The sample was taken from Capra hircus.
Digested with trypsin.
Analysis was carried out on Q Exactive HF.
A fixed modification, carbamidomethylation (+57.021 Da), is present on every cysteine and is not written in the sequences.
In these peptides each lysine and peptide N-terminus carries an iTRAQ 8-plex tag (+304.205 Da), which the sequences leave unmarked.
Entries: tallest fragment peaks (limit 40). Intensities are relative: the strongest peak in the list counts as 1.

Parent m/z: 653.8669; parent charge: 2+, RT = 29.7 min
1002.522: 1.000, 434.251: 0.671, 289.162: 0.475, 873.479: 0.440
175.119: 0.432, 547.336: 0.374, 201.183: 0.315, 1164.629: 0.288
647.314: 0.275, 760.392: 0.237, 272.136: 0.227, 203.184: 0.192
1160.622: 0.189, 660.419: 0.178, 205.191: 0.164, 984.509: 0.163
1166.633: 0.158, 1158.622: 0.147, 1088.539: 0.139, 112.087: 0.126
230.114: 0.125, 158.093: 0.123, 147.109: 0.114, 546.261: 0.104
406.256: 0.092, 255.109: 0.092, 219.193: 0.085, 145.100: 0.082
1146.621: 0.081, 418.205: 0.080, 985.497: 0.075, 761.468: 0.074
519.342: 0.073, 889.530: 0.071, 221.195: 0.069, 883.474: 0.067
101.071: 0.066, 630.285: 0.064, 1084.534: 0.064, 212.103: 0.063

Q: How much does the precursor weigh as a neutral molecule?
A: 1305.719 Da [(m/z − 1.00728) × 2].

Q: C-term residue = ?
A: R = arginine.

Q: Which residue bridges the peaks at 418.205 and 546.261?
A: The two peaks differ by 128.056; this matches glutamine (Q), residue mass 128.059.

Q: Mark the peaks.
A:
434.251,b1
289.162,y2
873.479,y7
175.119,y1
547.336,b2
647.314,y5
760.392,y6
272.136,y2-NH3
660.419,b3
112.087,imm R-NH3
230.114,internal TQ
158.093,y1-NH3
546.261,y4
406.256,a1
418.205,y3
761.468,b4
519.342,a2
889.530,b5
101.071,imm Q
630.285,y5-NH3
212.103,internal TQ-H2O

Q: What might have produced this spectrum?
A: ELLTQENR
Match confidence: very strong

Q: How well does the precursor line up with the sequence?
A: From the calculated m/z, 653.8670, an error of -0.2 ppm follows.

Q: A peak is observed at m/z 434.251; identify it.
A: m/z 434.251, ion b1, the first residue (E), charge 1+.

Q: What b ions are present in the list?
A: b1, b2, b3, b4 and b5.